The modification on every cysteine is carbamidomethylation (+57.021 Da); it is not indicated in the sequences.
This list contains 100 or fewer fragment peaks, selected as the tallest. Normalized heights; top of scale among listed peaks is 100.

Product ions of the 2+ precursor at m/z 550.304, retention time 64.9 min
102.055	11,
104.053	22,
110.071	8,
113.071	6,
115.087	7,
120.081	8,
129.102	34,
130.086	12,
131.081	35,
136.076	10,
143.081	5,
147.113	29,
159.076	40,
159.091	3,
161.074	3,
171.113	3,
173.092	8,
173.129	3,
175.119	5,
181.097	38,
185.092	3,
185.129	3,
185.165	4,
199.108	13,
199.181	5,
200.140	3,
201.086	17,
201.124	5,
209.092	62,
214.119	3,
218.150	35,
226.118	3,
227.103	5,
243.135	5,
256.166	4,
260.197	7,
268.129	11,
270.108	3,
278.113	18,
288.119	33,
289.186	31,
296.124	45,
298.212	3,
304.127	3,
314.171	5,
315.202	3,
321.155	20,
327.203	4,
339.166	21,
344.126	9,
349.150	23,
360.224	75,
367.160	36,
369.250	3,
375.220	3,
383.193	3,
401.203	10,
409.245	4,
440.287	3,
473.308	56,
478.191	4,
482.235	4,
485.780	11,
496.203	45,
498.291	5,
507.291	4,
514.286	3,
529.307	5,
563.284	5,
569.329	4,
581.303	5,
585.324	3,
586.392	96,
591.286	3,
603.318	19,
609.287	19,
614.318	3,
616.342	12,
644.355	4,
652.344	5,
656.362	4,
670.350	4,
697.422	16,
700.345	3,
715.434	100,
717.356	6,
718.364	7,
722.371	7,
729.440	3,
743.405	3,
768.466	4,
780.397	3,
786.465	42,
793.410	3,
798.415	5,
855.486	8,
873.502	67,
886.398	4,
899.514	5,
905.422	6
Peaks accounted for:
ion	m/z
a1	102.055
internal AA-CO	115.087
y1-H2O	129.102
y1-NH3	130.086
internal SA-CO	131.081
internal AA	143.081
y1	147.113
internal SA	159.076
internal AE-CO	173.092
internal PS	185.092
internal IA	185.129
a2	199.108
y2-H2O	200.140
internal AE	201.086
y2-NH3	201.124
b2-H2O	209.092
internal AAA	214.119
y2	218.150
b2	227.103
internal EL	243.135
internal IAA	256.166
internal SAE-H2O	270.108
internal SAE	288.119
y3	289.186
b3-H2O	296.124
internal LIA	298.212
internal AEL	314.171
internal IAAA	327.203
y4	360.224
b4-H2O	367.160
internal LIAA	369.250
internal SAEL	401.203
y5	473.308
y10^2+	485.780
b5-H2O	496.203
y6	586.392
b6-H2O	609.287
y7-H2O	697.422
y7	715.434
b7-H2O	722.371
y8-H2O	768.466
y8	786.465
b8-H2O	793.410
y9-H2O	855.486
y9	873.502
Likeliest peptide: EPSAELIAAAK, probability 99%
Mods: none; Theoretical neutral mass: 1098.5921 Da; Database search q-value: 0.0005

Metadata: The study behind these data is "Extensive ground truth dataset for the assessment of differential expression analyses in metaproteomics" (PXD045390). The protease here was trypsin. The mass spectrometer used was Orbitrap Exploris 480, with HCD as the fragmentation method.